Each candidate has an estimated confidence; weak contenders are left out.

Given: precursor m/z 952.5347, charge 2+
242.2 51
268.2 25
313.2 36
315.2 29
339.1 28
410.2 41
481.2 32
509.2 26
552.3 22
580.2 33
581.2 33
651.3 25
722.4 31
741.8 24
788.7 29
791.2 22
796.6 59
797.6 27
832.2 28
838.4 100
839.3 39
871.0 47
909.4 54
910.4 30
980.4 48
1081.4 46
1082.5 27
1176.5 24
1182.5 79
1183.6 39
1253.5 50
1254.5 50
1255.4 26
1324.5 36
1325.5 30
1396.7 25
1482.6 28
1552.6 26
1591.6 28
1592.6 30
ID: VAAAPVAAATTAAPAAAAAAPAK (confident, 99%)
Molecular formula: C84H142N24O26
Monoisotopic mass: 1903.0527 Da
Error: +1.1 ppm
Matched intensity: 72%
Bonds covered: 12 of 22
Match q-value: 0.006
Taxon: Sus scrofa
Termini: one end was not made by the enzyme
Matched peaks: y3 +PAK at 315.2, y10 at 838.4, y11 +A at 909.4, y12 +A at 980.4, y13 +T at 1081.4, y14 +T at 1182.5, y15 +A at 1253.5, y16 +A at 1324.5, y19 +PVA at 1591.6, y19++ at 796.6, y20++ +A at 832.2, b3 +VAA at 242.2, b4 +A at 313.2, b5 +P at 410.2, b6 +V at 509.2, b7 +A at 580.2, b8 +A at 651.3, b9 +A at 722.4, a6 at 481.2, a7 at 552.3, y10 iso1 at 839.3, y11 iso1 at 910.4, y13 iso1 at 1082.5, y14 iso1 at 1183.6, y16 iso1 at 1325.5, y19 iso1 at 1592.6

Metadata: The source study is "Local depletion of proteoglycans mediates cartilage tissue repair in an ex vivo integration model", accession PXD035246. In terms of species, the sample is from Sus scrofa domesticus. The sample: material: articular cartilage explant; medium: SILAC DMEM with 10% dialyzed FBS, heavy arginine and lysine. Proteolysis was carried out with trypsin. The peptide ions were fragmented by HCD; the mass spectrometer was Orbitrap Fusion Lumos. Fragments were measured at unit resolution, so match them within 0.5 m/z.